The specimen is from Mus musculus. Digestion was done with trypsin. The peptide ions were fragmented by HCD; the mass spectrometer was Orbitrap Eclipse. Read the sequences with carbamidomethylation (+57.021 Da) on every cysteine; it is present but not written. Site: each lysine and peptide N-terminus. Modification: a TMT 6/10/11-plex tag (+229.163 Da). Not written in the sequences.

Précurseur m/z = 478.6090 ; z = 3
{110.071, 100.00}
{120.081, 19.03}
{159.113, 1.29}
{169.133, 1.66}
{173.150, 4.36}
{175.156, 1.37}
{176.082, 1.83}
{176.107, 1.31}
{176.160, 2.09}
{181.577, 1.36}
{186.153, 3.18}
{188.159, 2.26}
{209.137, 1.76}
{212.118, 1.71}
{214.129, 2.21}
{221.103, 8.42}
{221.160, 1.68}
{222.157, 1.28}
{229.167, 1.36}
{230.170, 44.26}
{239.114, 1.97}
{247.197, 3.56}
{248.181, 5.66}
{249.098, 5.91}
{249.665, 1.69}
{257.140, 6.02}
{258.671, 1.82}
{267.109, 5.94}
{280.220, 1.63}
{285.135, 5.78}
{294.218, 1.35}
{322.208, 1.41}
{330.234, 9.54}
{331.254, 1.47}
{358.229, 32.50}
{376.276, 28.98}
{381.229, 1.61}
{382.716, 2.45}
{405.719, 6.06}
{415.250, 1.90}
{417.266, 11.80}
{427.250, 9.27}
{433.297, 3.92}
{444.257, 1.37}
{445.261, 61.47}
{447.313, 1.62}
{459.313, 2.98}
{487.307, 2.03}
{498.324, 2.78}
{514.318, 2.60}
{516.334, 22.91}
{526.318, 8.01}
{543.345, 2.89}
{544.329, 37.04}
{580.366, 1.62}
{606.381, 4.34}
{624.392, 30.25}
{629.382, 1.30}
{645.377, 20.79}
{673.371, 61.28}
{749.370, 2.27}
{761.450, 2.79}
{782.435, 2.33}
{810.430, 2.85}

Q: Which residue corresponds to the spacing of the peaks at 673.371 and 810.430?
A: With a residue mass of 137.059, histidine (H) matches the gap of 137.059.

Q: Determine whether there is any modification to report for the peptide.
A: None.

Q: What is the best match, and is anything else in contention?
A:
* QSVEHFTK (0.99)

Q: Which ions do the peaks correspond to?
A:
y1	376.276
y3	624.392
y4	761.450
y4 2+	381.229
b1	358.229
b2	445.261
b3	544.329
b4	673.371
b5	810.430
b5 2+	405.719
y2-H2O	459.313
y3-H2O	606.381
b2-H2O	427.250
b3-H2O	526.318
a1	330.234
a2	417.266
a3	516.334
a4	645.377
a5	782.435
internal EH-CO	239.114
internal EH-H2O	249.098
internal HF-CO	257.140
internal EH	267.109
internal HF	285.135
H immonium	110.071
F immonium	120.081
intact tag	230.170